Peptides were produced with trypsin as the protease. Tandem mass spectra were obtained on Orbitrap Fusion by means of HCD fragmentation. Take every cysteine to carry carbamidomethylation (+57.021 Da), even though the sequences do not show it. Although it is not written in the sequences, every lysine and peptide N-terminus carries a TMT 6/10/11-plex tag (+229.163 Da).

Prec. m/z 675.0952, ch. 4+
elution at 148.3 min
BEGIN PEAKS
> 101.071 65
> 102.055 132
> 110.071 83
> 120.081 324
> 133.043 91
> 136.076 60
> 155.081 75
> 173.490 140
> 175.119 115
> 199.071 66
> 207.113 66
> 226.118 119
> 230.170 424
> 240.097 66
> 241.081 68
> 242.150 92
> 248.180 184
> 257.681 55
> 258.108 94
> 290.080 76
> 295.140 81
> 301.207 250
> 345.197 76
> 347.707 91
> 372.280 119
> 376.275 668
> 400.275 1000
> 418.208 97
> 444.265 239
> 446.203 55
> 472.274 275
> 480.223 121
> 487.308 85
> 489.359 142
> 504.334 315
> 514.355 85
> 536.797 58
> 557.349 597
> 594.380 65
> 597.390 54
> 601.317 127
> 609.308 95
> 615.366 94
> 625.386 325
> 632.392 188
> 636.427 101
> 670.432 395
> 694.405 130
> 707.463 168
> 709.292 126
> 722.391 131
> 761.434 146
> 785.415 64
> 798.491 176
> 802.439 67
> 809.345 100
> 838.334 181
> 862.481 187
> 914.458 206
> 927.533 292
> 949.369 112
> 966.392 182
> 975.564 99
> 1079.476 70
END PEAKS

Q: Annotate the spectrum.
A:
376.275	y1
504.334	y2
632.392	y3
761.434	y4
862.481	y5
975.564	y6
301.207	b1
400.275	b2
625.386	b4
785.415	b5
914.458	b6
487.308	y2-NH3
615.366	y3-NH3
372.280	a2
597.390	a4
446.203	int(PGSGF)
101.071	Q immonium
102.055	E immonium
120.081	F immonium
133.043	C(cam) immonium
230.170	whole tag

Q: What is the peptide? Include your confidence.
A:
1) AVPQCEPGSGFSFELTEQQK, almost certain, 99%

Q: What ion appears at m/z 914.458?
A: The m/z 914.458 peak is b6, meaning the first 6 residues (AVPQCE), charge 1+.

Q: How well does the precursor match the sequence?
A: Calc. m/z 675.0953, error -0.2 ppm.

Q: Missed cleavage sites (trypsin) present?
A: Zero.